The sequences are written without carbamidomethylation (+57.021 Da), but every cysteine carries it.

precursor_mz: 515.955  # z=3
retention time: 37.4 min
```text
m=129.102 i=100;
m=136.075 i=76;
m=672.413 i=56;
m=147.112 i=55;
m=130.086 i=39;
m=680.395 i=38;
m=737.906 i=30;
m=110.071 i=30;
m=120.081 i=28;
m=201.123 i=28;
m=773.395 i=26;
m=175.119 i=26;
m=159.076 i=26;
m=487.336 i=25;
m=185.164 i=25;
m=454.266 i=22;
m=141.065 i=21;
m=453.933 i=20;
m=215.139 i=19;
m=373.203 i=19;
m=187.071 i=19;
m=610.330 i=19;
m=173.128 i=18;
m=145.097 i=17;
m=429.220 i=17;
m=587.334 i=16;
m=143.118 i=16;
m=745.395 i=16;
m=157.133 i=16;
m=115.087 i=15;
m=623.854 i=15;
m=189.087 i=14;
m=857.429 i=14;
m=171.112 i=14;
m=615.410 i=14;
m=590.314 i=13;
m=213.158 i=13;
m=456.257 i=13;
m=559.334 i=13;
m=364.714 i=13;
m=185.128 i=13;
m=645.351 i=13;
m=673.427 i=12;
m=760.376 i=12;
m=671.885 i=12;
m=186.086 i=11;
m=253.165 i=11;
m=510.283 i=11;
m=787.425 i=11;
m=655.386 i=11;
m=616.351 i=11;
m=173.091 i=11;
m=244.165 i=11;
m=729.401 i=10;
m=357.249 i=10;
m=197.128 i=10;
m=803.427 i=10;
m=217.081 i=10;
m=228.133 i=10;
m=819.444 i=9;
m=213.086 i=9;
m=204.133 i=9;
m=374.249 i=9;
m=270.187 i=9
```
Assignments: 147.112: y1; 374.249: y3; 487.336: y4; 672.413: y6; 623.854: y11²⁺; 680.395: y12²⁺; 453.933: y12³⁺; 737.906: y13²⁺; 187.071: b2; 456.257: b4; 610.330: b6; 773.395: b7; 129.102: y1-H2O; 130.086: y1-NH3; 201.123: y2-NH3; 655.386: y6-NH3; 671.885: y12-NH3²⁺; 729.401: y13-NH3²⁺; 159.076: a2; 745.395: a7; 510.283: p-NH3³⁺; 186.086: int GQ; 136.075: Imm-Y; 454.266: y12³⁺ M+1
Putative peptide: ADIRPGYTGQLRAK [99%]
Mods: none
Elemental formula: C67H112N22O20
Theoretical neutral mass: 1544.8423 Da
Bonds covered: 10 of 13
Precursor neutral mass: 1544.843 Da
Order taken from the database: P5-G6, G9-Q10, R12-A13

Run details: Palaeoproteomic analysis of dental calculus from premodern commoners buried in an urban cemetery, used to identify dietary proteins and assess the accessibility of food items. Calculus from each individual was extracted separately, and EDTA and pellet fractions were analysed by LC-MS/MS alongside bone collagen stable isotope analysis. Sample conditions: organism: Homo sapiens; material: dental calculus (archaeological). The peptides come from proteins digested with trypsin. The instrument was Q Exactive Plus, and the fragmentation method was HCD.